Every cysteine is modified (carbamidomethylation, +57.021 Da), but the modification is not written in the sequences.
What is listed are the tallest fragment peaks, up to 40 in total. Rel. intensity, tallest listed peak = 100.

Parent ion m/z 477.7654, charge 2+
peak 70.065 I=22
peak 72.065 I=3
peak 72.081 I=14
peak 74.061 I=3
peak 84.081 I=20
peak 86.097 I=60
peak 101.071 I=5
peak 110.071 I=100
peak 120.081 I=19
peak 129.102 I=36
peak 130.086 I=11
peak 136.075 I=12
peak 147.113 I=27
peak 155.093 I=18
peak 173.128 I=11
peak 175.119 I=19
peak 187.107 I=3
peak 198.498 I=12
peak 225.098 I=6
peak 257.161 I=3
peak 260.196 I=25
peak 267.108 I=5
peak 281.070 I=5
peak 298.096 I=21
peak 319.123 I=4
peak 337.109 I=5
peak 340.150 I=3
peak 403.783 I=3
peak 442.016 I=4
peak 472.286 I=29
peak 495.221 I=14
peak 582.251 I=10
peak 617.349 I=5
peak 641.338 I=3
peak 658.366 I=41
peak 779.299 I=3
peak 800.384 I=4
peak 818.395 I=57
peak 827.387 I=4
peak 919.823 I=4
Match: LSHELDLK, probability 90%
Calculated mass: 953.5182 Da | Precursor mass error: -2.0 ppm | Share of listed intensity explained: 47% | Bond coverage: 3 of 7 | Protein match: Tropomyosin, putative (G4M1N6) | Protein positions: 21-28 | Species: Schistosoma mansoni | Residues the ladder does not order: L1-H3, E4-D6
Peaks accounted for: 84.081: Imm-K-NH3 | 86.097: Imm-L/I | 110.071: Imm-H | 129.102: y1-H2O | 130.086: y1-NH3 | 147.113: y1 | 173.128: a2 | 260.196: y2 | 495.221: int. HELD | 617.349: y5

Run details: Sample source (organism): Schistosoma mansoni. Conditions of this sample: material: esophageal fragment of adult worm; time: adult, 45 days after mouse infection. Digestion protease: trypsin. Spectrometer: Q Exactive HF.